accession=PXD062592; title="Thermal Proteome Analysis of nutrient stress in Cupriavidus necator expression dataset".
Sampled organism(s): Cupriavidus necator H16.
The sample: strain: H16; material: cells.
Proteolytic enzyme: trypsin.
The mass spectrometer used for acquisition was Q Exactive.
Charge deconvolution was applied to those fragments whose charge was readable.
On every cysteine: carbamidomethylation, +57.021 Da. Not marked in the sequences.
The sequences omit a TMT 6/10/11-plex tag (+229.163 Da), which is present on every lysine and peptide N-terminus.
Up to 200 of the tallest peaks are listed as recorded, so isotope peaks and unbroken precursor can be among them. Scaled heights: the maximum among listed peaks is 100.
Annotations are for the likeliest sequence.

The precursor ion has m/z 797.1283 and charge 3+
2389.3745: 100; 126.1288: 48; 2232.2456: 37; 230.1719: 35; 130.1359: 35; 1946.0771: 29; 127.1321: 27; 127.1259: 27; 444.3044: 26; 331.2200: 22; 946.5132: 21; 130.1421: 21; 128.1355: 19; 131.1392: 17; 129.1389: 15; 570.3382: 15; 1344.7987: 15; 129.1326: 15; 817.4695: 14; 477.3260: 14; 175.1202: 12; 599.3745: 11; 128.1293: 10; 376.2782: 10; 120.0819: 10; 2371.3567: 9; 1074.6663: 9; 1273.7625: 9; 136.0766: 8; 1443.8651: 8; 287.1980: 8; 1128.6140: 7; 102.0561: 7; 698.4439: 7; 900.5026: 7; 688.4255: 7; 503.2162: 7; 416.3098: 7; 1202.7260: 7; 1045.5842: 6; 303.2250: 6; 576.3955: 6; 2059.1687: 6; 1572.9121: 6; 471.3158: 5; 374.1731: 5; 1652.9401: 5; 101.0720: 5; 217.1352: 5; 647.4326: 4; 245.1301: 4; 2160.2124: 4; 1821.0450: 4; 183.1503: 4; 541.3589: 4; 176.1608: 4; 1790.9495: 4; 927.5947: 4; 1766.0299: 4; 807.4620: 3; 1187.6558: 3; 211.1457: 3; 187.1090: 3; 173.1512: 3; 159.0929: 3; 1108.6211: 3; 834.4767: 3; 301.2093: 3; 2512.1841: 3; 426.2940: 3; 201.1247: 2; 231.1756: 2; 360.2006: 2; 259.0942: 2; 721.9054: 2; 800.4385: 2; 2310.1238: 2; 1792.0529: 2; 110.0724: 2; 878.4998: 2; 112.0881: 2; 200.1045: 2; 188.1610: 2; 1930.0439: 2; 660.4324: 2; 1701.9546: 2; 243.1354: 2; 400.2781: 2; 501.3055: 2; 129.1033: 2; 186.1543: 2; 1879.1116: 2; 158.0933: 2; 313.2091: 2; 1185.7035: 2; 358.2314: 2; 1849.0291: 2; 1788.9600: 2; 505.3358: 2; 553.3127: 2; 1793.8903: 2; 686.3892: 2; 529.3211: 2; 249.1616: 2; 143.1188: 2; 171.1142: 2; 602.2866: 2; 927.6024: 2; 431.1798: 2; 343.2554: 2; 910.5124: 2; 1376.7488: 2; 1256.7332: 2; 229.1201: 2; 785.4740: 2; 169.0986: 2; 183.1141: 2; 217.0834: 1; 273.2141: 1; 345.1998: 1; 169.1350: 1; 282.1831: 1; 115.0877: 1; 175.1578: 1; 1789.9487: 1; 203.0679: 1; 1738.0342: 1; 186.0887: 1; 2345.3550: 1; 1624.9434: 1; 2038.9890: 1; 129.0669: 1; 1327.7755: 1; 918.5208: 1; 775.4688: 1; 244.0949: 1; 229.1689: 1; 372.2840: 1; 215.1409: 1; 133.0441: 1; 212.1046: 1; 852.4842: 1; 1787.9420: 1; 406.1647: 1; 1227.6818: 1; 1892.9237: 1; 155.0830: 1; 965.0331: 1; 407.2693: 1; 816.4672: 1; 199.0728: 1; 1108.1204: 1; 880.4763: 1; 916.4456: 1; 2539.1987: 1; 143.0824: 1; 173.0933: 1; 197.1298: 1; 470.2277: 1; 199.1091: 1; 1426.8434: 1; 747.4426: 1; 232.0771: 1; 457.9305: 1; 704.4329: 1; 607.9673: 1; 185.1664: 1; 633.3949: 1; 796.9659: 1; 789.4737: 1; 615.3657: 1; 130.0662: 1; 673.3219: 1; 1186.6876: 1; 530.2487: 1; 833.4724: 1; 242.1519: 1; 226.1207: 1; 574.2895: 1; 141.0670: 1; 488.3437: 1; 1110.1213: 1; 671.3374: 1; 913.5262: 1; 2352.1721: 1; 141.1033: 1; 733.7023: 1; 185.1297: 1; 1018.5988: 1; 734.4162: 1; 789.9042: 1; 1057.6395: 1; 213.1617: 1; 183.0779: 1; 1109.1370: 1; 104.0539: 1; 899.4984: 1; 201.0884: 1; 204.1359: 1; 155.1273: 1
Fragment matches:
mz,ion
175.1202,y1
360.2006,y3
570.3382,y5
927.5947,y6
1074.6663,y7
1202.7260,y8
1273.7625,y9
1344.7987,y10
1443.8651,y11
1572.9121,y12
1701.9546,y13
1849.0291,y14
1946.0771,y15
2059.1687,y16
331.2200,b1
444.3044,b2
541.3589,b3
688.4255,b4
817.4695,b5
946.5132,b6
1045.5842,b7
1187.6558,b9
158.0933,y1-NH3
553.3127,y5-NH3
1057.6395,y7-NH3
529.3211,y7-NH3(2+)
1185.7035,y8-NH3
1256.7332,y9-NH3
1327.7755,y10-NH3
1426.8434,y11-NH3
965.0331,y15-NH3(2+)
426.2940,b2-H2O
303.2250,a1
416.3098,a2
660.4324,a4
789.4737,a5
918.5208,a6
2389.3745,precursor
242.1519,internal VAA
282.1831,internal PLA
374.1731,internal PFE
406.1647,internal FEE
503.2162,internal PFEE
602.2866,internal PFEEV
633.3949,internal QFK
673.3219,internal PFEEVA
704.4329,internal AQFK
101.0720,imm Q
102.0561,imm E
112.0881,imm R-NH3
120.0819,imm F
230.1719,tag ion
126.1288,reporter
127.1259,reporter
127.1321,reporter
128.1293,reporter
128.1355,reporter
129.1326,reporter
129.1389,reporter
130.1359,reporter
130.1421,reporter
131.1392,reporter
231.1756,tag ion 13C
Proposed peptide: TLPFEEVAAQFKPLANR
Reliability: confident, 99%
Close rivals: n/a
Theoretical neutral mass: 2388.3571 Da
Share of listed intensity explained: 66%
Cleavages seen: 14 of 16
Source protein: Hemolysin activation/secretion protein (H16_B0178, Q0K4U5)
Organism: Cupriavidus necator